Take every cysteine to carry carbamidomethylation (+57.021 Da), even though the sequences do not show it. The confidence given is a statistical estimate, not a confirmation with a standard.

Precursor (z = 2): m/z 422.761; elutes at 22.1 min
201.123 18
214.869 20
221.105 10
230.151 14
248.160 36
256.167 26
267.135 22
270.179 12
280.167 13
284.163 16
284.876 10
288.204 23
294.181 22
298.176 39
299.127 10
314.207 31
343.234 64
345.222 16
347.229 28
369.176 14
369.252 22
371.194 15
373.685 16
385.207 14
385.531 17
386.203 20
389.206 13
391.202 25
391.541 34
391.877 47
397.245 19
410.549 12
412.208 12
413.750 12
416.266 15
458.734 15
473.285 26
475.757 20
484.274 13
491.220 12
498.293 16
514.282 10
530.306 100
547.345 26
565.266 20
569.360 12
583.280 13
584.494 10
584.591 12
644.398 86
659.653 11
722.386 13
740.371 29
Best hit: K[+72.0211]PSIVTK
Reliability: 0.75
Neutral mass: 843.507 Da
Fragment ions:
248.160,y2
347.229,y3
547.345,y5
644.398,y6
298.176,b2
385.207,b3
498.293,b4
230.151,y2-H2O
280.167,b2-H2O
270.179,a2
314.207,internal IVT
397.245,internal PSIV

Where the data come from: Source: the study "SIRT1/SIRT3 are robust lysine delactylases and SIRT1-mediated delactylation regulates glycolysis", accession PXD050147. Taxonomy: Homo sapiens. Recorded for this sample: strain: HepG2; material: cells; health: hepatoblastoma; genotype: SIRT1 knockout; extract: lysine lactylation peptide enrichment (pan anti-Kla). Proteolysis was carried out with trypsin. Which instrument and fragmentation? Q Exactive HF and HCD.